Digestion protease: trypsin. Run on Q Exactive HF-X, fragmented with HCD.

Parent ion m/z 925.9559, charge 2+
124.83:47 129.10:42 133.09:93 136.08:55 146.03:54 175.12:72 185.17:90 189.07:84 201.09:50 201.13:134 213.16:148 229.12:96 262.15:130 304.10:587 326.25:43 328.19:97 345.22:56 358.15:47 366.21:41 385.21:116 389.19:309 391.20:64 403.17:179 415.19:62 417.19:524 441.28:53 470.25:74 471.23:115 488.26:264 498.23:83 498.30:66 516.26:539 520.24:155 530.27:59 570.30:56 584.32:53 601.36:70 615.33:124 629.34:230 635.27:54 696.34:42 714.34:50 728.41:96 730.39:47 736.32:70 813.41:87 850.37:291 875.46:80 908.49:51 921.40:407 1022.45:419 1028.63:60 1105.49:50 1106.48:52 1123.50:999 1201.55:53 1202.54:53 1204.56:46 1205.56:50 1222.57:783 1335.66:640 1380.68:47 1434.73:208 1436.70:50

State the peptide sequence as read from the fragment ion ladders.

The precursor ion at m/z 925.9559 carries charge 2+, so its neutral mass is 1849.897 Da.

y series, read from the C-terminus, beginning at water plus a proton (19.018):
y1 175.12: +156.10 = R
y2 262.15: +87.03 = S
y3 391.20: +129.05 = E
y4 520.24: +129.04 = E
y5 635.27: +115.03 = D
y6 736.32: +101.05 = T
y7 850.37: +114.05 = N
y8 921.40: +71.03 = A
y9 1022.45: +101.05 = T
y10 1123.50: +101.05 = T
y11 1222.57: +99.07 = V
y12 1335.66: +113.09 = L/I
y13 1434.73: +99.07 = V
Taking the last y ion from MH+ leaves 416.17 = a gap (residues unknown)

b series, read from the N-terminus, beginning at a proton (1.007):
b2 189.07: +188.06 = a gap that could be G + M, or S + T
b3 304.10: +115.03 = D
b4 417.19: +113.09 = L/I
b5 516.26: +99.07 = V
b6 629.34: +113.08 = L/I
b7 728.41: +99.07 = V

These steps get as far as <gap 188.06>DLVLVTTANTDEESR, leaving the gaps open. L = Leu or Ile.

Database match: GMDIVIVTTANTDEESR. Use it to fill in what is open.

188.06 Da is GM, whose residues add up to 188.062.
The peptide's calculated mass is 1849.873 Da.

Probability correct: 99%
Fragment matches:
m/z 175.12: y1+
m/z 185.17: int(IV-CO)
m/z 189.07: b2+
m/z 201.13: int(VT)
m/z 213.16: int(IV)
m/z 229.12: int(DI)
m/z 262.15: y2+
m/z 304.10: b3+
m/z 326.25: int(IVI)
m/z 328.19: int(DIV)
m/z 389.19: a4+
m/z 391.20: y3+
m/z 417.19: b4+
m/z 441.28: int(DIVI)
m/z 488.26: a5+
m/z 516.26: b5+
m/z 520.24: y4+
m/z 629.34: b6+
m/z 635.27: y5+
m/z 728.41: b7+
m/z 736.32: y6+
m/z 850.37: y7+
m/z 921.40: y8+
m/z 1022.45: y9+
m/z 1105.49: y10-H2O+
m/z 1106.48: y10-NH3+
m/z 1123.50: y10+
m/z 1204.56: y11-H2O+
m/z 1205.56: y11-H2O+ iso1
m/z 1222.57: y11+
m/z 1335.66: y12+
m/z 1434.73: y13+